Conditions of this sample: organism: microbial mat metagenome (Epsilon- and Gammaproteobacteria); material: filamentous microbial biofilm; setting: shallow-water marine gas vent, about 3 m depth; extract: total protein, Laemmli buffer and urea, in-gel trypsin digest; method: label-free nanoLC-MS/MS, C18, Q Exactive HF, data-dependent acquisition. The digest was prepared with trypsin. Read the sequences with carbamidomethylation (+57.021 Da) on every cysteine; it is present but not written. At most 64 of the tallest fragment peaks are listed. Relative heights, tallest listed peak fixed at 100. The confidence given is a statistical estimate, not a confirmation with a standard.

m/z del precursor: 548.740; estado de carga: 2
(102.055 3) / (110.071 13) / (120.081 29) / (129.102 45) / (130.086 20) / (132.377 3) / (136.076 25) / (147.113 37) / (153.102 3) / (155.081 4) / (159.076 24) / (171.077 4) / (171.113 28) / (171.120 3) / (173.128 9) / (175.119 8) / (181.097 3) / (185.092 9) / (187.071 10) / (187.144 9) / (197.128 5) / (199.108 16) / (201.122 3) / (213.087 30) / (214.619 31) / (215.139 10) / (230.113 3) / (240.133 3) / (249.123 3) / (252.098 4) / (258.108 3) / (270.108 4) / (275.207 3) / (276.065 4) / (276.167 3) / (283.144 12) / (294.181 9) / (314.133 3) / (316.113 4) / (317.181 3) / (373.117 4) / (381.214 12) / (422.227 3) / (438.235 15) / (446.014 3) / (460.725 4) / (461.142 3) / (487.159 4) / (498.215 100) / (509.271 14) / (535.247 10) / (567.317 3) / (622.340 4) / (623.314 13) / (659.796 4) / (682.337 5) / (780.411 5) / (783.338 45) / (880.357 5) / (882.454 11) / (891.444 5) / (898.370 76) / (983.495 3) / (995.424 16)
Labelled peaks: y9++ at 498.22 | y8 at 898.37 | y1-H2O at 129.10 | y7 at 783.34 | y1 at 147.11 | PD internal at 213.09 | Imm-F at 120.08 | a2 at 171.11 | y1-NH3 at 130.09 | b2 at 199.11 | y9 at 995.42 | y4 at 438.24 | y5 at 509.27 | y6 at 623.31 | y3 at 381.21 | y2 at 294.18 | PD-CO internal at 185.09 | y8-H2O at 880.36 | DC internal at 276.07 | PDC internal at 373.12 | PDCN internal at 487.16 | b2-H2O at 181.10 | DCNA internal at 461.14 | b3 at 314.13
Proposed peptides:
* TPDCNAGSFK [99%]
Modifications: only the fixed ones
Theoretical neutral mass: 1095.4655 Da
Matched intensity: 67%
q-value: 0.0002
Order taken from the database: none